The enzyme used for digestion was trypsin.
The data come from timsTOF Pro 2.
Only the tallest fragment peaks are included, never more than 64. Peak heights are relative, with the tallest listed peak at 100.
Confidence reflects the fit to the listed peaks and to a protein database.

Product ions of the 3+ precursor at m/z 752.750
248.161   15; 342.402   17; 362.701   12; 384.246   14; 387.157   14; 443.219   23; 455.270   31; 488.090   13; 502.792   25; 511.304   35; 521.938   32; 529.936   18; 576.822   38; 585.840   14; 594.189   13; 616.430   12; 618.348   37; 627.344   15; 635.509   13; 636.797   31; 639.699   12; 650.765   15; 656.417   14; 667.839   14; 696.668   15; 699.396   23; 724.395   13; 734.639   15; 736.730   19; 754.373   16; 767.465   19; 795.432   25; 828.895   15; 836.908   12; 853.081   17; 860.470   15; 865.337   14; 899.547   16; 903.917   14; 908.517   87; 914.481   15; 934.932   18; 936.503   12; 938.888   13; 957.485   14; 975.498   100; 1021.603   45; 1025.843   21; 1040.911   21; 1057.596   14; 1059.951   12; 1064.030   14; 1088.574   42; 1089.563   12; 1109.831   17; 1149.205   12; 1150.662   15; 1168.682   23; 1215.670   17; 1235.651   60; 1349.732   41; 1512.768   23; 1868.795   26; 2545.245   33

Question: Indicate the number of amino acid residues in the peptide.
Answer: Length: 21 residues.

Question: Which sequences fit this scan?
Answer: LAKENAPAIIFIDEIDAIATK [very strong, 99%]

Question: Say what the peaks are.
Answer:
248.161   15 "y2"; 342.402   17 "unknown"; 362.701   12 "b7++"; 384.246   14 "unknown"; 387.157   14 "unknown"; 443.219   23 "unknown"; 455.270   31 "unknown"; 488.090   13 "unknown"; 502.792   25 "b10-NH3++"; 511.304   35 "b10++"; 521.938   32 "unknown"; 529.936   18 "unknown"; 576.822   38 "unknown"; 585.840   14 "unknown"; 594.189   13 "unknown"; 616.430   12 "unknown"; 618.348   37 "y6"; 627.344   15 "b6"; 635.509   13 "unknown"; 636.797   31 "unknown"; 639.699   12 "unknown"; 650.765   15 "unknown"; 656.417   14 "unknown"; 667.839   14 "unknown"; 696.668   15 "unknown"; 699.396   23 "unknown"; 724.395   13 "b7"; 734.639   15 "unknown"; 736.730   19 "unknown"; 754.373   16 "unknown"; 767.465   19 "unknown"; 795.432   25 "b8"; 828.895   15 "unknown"; 836.908   12 "unknown"; 853.081   17 "unknown"; 860.470   15 "y8"; 865.337   14 "unknown"; 899.547   16 "unknown"; 903.917   14 "unknown"; 908.517   87 "b9"; 914.481   15 "unknown"; 934.932   18 "unknown"; 936.503   12 "unknown"; 938.888   13 "unknown"; 957.485   14 "y9-H2O"; 975.498   100 "y9"; 1021.603   45 "b10"; 1025.843   21 "unknown"; 1040.911   21 "unknown"; 1057.596   14 "unknown"; 1059.951   12 "unknown"; 1064.030   14 "unknown"; 1088.574   42 "y10"; 1089.563   12 "unknown"; 1109.831   17 "unknown"; 1149.205   12 "unknown"; 1150.662   15 "b11-H2O"; 1168.682   23 "b11"; 1215.670   17 "unknown"; 1235.651   60 "y11"; 1349.732   41 "unknown"; 1512.768   23 "unknown"; 1868.795   26 "unknown"; 2545.245   33 "unknown"

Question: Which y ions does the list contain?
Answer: y2, y6, y8, y9, y10 and y11.

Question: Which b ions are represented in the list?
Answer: b6, b7, b8, b9, b10 and b11.